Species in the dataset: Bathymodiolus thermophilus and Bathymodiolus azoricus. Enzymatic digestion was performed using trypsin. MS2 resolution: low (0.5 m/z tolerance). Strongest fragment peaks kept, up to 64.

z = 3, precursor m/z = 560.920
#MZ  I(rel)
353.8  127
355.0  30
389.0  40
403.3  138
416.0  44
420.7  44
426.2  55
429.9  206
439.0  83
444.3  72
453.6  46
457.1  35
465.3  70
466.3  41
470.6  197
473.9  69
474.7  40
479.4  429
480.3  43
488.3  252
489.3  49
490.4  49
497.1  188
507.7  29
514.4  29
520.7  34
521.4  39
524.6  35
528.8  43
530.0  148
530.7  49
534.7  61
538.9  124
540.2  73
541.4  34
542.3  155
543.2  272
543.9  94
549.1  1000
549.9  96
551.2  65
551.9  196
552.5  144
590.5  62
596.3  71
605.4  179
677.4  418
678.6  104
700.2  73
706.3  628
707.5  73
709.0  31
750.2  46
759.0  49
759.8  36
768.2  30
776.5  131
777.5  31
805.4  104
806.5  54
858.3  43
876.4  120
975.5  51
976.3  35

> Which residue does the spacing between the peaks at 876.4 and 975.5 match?
For a gap of 99.1, the match is valine (V), with residue mass 99.1.

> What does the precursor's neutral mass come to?
The m/z less the proton mass (1.00728), all multiplied by 3, is 1679.738 Da.

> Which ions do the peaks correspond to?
[(605.4, "y5"), (706.3, "y6 +T"), (353.8, "y6++"), (805.4, "y7 +V"), (403.3, "y7++"), (876.4, "b8"), (439.0, "b8++"), (975.5, "b9 +V"), (488.3, "b9++"), (538.9, "b10++ +T"), (596.3, "b11++ +D"), (429.9, "b8-H2O++"), (479.4, "b9-H2O++"), (530.0, "b10-H2O++"), (707.5, "y6 isotope"), (806.5, "y7 isotope"), (976.3, "b9 isotope")]

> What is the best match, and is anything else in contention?
YTDHSNGTVTDNQTK
Confidence: secure
Also possible: none in contention

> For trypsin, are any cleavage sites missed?
There are none.

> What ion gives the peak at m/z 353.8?
The annotation at m/z 353.8 is y6++, which stands for the last 6 residues (TDNQTK), charge 2+.

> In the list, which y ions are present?
y5, y6 and y7.